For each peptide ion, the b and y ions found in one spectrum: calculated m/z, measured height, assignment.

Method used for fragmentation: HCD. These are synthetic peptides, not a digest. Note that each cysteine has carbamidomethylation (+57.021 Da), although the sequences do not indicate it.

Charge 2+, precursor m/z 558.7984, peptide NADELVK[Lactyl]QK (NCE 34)
147.11=17 "y1";
186.09=61 "b2";
275.17=26 "y2";
287.68=1 "y4^2";
301.11=15 "b3";
430.16=13 "b4";
475.29=100 "y3";
543.24=4 "b5";
574.36=66 "y4";
642.31=1 "b6";
687.44=45 "y5";
816.48=35 "y6";
931.51=85 "y7";
1002.55=11 "y8"

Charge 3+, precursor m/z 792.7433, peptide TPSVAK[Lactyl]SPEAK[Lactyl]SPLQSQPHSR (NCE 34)
175.12=27 "y1";
199.11=12 "b2";
262.15=8 "y2";
286.14=9 "b3";
385.21=6 "b4";
399.21=4 "y3";
456.25=7 "b5";
496.26=55 "y4";
525.28=15 "y9^2";
568.79=8 "y10^2";
624.32=8 "y5";
656.36=11 "b6";
711.35=36 "y6";
743.39=17 "b7";
817.42=6 "y14^2";
839.41=37 "y7";
952.50=18 "y8";
969.49=6 "b9";
989.51=5 "b18^2";
1040.53=10 "b10";
1049.55=100 "y9";
1136.58=47 "y10";
1336.70=11 "y11";
1407.73=5 "y12";
1633.83=6 "y14"

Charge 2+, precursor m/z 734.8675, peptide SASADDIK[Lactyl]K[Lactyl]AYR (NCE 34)
159.08=53 "b2";
175.12=58 "y1";
246.11=17 "b3";
338.18=30 "y2";
409.22=46 "y3";
432.17=3 "b5";
547.20=7 "b6";
609.34=54 "y4";
809.45=100 "y5";
922.54=43 "y6";
1037.56=54 "y7";
1152.59=78 "y8";
1223.63=38 "y9";
1310.66=44 "y10"

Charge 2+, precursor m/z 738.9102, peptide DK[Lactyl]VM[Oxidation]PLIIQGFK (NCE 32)
147.11=38 "y1";
294.18=15 "y2";
316.15=100 "b2";
351.20=14 "y3";
353.22=16 "y6^2";
415.22=58 "b3";
443.24=2 "b7^2";
479.26=18 "y4";
531.80=2 "y9^2";
562.25=16 "b4";
592.35=34 "y5";
681.40=7 "y11^2";
705.43=5 "y6";
818.51=2 "y7";
915.57=92 "y8";
998.56=10 "b8";
1062.60=30 "y9";
1161.67=19 "y10"

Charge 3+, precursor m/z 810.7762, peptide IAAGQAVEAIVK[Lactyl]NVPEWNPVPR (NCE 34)
175.12=8 "y1";
185.13=7 "b2";
186.12=2 "y3^2";
256.17=1 "b3";
272.17=25 "y2";
313.19=2 "b4";
441.25=2 "b5";
468.29=14 "y4";
497.76=7 "y8^2";
512.28=3 "b6";
582.34=8 "y5";
611.35=3 "b7";
612.35=1 "b12^2";
740.39=7 "b8";
768.42=16 "y6";
897.46=5 "y7";
910.49=3 "y15^2";
924.51=9 "b10";
994.51=100 "y8";
1023.58=6 "b11";
1093.58=5 "y9";
1207.62=9 "y10";
1223.70=1 "b12";
1407.74=3 "y11";
1506.81=1 "y12"

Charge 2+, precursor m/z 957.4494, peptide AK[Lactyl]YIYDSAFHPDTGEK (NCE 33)
147.11=5 "y1";
272.16=100 "b2";
276.16=1 "y2";
333.18=5 "y3";
434.22=19 "y4";
435.22=56 "b3";
544.75=1 "y10^2";
548.31=4 "b4";
549.25=5 "y5";
602.27=1 "y11^2";
646.30=68 "y6";
683.80=2 "y12^2";
711.37=1 "b5";
740.34=1 "y13^2";
740.84=1 "b12^2";
783.36=15 "y7";
821.87=1 "y14^2";
826.40=1 "b6";
913.43=1 "b7";
930.43=7 "y8";
984.47=1 "b8";
1001.47=5 "y9";
1088.50=16 "y10";
1203.53=14 "y11";
1268.59=2 "b10";
1366.59=25 "y12";
1479.68=10 "y13";
1480.67=11 "b12";
1642.74=9 "y14"